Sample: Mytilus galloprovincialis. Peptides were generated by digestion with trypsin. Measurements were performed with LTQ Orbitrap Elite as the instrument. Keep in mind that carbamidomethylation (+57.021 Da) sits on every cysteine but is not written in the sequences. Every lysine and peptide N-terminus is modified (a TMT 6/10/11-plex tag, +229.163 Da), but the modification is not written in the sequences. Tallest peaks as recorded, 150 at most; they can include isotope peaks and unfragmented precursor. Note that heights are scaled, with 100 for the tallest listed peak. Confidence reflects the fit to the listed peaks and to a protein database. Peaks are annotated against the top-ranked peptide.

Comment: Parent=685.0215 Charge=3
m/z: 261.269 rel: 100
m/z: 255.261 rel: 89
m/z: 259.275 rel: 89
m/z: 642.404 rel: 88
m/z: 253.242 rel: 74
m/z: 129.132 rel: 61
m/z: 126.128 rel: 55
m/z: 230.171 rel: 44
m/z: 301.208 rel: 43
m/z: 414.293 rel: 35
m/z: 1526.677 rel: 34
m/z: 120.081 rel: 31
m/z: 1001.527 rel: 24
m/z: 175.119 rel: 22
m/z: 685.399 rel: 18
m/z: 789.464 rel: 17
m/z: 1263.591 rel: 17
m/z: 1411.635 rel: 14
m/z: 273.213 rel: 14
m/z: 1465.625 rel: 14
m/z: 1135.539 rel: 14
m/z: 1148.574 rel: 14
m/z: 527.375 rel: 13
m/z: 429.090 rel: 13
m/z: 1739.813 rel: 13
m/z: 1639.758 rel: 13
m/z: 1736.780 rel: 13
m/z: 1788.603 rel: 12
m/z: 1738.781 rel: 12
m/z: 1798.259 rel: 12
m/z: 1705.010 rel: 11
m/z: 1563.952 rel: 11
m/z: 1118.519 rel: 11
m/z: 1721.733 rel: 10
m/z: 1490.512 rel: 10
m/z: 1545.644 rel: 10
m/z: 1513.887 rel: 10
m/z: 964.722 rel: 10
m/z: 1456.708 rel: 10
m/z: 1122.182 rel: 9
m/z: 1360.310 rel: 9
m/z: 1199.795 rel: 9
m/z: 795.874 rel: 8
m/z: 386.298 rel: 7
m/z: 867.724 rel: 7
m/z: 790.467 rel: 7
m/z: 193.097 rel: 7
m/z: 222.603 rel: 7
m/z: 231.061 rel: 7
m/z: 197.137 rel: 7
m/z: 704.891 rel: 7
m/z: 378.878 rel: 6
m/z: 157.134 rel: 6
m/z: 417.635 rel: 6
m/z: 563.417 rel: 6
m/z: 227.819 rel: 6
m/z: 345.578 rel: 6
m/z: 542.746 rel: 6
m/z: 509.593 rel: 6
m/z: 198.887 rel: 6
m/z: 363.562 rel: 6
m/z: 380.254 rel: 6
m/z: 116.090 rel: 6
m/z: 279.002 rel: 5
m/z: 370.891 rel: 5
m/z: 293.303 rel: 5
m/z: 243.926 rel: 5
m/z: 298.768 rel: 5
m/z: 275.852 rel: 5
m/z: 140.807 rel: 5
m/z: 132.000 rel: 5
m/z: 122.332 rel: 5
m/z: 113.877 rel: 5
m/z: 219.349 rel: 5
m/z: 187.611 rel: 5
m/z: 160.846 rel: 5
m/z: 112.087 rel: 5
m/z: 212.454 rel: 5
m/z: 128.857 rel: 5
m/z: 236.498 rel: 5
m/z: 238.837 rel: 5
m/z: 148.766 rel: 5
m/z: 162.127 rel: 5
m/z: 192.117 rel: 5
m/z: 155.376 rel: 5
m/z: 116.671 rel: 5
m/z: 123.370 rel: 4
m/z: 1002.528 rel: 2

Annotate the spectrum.
- y1 +R, 175.119
- y7, 1135.539
- y9 +FE, 1411.635
- y10 +D, 1526.677
- y11 +L, 1639.758
- b1 +A, 301.208
- b2 +I, 414.293
- b3 +L, 527.375
- b4 +D, 642.404
- b5 +F, 789.464
- b8 +EDD, 1148.574
- b9 +D, 1263.591
- y7-NH3, 1118.519
- a1, 273.213
- a2, 386.298
- immonium R-NH3, 112.087
- immonium F, 120.081
- cleaved tag, 230.171
- reporter, 126.128
- reporter, 129.132
- b5 isotope, 790.467

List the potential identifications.
AILDFEDDDEEKR 99%

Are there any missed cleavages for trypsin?
1 in total, after K12.